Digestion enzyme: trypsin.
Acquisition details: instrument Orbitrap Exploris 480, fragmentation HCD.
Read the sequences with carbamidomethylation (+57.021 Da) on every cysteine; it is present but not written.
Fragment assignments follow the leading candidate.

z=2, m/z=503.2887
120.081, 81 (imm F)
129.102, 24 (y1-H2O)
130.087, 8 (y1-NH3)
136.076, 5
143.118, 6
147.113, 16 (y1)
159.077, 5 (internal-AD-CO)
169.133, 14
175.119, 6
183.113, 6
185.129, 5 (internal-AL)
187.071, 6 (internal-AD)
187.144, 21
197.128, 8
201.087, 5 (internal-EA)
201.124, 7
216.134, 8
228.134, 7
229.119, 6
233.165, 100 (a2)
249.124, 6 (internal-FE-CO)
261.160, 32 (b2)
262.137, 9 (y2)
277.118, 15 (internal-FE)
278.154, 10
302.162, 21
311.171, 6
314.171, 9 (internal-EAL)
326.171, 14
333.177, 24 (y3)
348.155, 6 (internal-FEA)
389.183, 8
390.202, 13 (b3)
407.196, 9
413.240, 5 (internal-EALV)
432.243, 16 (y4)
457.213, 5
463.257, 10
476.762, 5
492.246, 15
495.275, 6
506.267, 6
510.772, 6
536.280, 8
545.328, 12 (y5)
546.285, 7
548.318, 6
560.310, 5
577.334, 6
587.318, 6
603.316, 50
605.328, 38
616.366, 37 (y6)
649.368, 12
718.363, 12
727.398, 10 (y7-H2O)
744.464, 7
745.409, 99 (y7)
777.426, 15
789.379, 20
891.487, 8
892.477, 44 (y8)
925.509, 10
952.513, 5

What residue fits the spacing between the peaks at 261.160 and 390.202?
Measured gap 129.042 versus residue mass 129.043: a match to glutamate (E).

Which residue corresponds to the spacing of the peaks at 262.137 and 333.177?
Gap: 71.040 | Match: alanine (A) | Residue mass: 71.037

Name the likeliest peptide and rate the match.
LFEALVADK, 90%

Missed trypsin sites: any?
None.